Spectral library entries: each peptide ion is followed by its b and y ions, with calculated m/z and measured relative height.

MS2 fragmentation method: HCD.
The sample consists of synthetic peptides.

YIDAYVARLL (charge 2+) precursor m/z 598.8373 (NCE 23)
132.102, 4 (y1)
245.186, 3 (y2)
277.155, 30 (b2)
392.182, 17 (b3)
401.287, 4 (y3)
463.219, 12 (b4)
472.324, 15 (y4)
476.748, 4 (b8(2+))
533.290, 3 (b9(2+))
571.393, 26 (y5)
626.282, 7 (b5)
725.350, 3 (b6)
734.456, 29 (y6)
805.493, 16 (y7)
920.520, 100 (y8)
952.489, 7 (b8)
1033.604, 4 (y9)
1065.573, 2 (b9)

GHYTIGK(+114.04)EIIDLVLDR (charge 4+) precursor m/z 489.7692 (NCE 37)
175.119, 43 (y1)
195.088, 30 (b2)
202.119, 2 (y3(2+))
251.653, 2 (y4(2+))
290.146, 19 (y2)
358.151, 16 (b3)
403.230, 100 (y3)
459.199, 13 (b4)
500.746, 6 (b8(2+))
502.298, 37 (y4)
557.288, 3 (b9(2+))
572.283, 7 (b5)
615.382, 8 (y5)
629.304, 5 (b6)
730.409, 14 (y6)
871.442, 4 (b7)
1000.485, 5 (b8)
1113.569, 3 (b9)

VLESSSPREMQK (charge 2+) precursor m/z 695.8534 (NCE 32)
147.113, 18 (y1)
213.160, 78 (b2)
275.171, 5 (y2)
342.202, 14 (b3)
406.212, 5 (y3)
429.234, 4 (b4)
438.224, 2 (y7(2+))
481.740, 5 (y8(2+))
525.256, 27 (y9(2+))
535.254, 3 (y4)
589.777, 50 (y10(2+))
646.319, 51 (y11(2+))
691.356, 2 (y5)
788.408, 33 (y6)
856.452, 1 (b8)
875.440, 26 (y7)
962.472, 34 (y8)
985.495, 5 (b9)
1049.504, 79 (y9)
1116.535, 11 (b10)
1178.547, 100 (y10)
1244.594, 13 (b11)
1291.631, 10 (y11)